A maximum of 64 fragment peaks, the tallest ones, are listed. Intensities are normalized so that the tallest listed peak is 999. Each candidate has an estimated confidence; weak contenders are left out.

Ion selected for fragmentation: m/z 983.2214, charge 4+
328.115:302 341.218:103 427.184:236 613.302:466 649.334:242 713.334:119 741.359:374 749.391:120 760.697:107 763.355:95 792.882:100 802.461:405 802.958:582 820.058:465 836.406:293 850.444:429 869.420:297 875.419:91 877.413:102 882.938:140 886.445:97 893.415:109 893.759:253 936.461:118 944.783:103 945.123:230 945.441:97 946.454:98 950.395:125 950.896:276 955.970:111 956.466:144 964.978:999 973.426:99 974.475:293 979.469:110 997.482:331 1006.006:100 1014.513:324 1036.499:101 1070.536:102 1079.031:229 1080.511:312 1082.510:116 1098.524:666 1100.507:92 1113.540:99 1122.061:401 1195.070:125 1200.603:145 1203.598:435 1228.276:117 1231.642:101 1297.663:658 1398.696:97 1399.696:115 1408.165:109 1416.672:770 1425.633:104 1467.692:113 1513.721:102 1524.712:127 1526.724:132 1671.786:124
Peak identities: 1200.603 y11, 1297.663 y12, 649.334 y12 2+, 1398.696 y13, 1513.721 y14, 792.882 y15 2+, 1671.786 y16, 836.406 y16 2+, 936.461 y18 2+, 964.978 y19 2+, 1014.513 y20 2+, 1122.061 y22 2+, 1203.598 y23 2+, 1416.672 y27 2+, 944.783 y27 3+, 613.302 b6, 741.359 b7, 869.420 b8, 997.482 b9, 1098.524 b10, 1425.633 b13, 1524.712 b14, 877.413 y17-NH3 2+, 955.970 y19-H2O 2+, 956.466 y19-NH3 2+, 1006.006 y20-NH3 2+, 1113.540 y22-NH3 2+, 1195.070 y23-NH3 2+, 1408.165 y27-NH3 2+, 979.469 b9-H2O, 1080.511 b10-H2O, 328.115 internal-PDD, 427.184 internal-PDDV, 945.123 y27 3+ M+1, 1399.696 y13 M+1
Peptide: M[+15.9949]TPPGIQQQTPDDVYSQVGTVSADTPPPHHGLQTSVQ (prob. 0.90)
Calculated monoisotopic mass: 3928.8538 Da | Share of listed intensity explained: 64% | Backbone bonds with an ion: 17 of 36 | Stretches of unproven order: M1-I6, P11-D13, S16-Q17, T20-V21, P27-Q37

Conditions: Derived from Homo sapiens. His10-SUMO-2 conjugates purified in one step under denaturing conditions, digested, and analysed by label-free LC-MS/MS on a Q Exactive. Conditions of this sample: strain: U2OS; extract: His10-SUMO-2 conjugate purification (denaturing). Acquired with HCD fragmentation.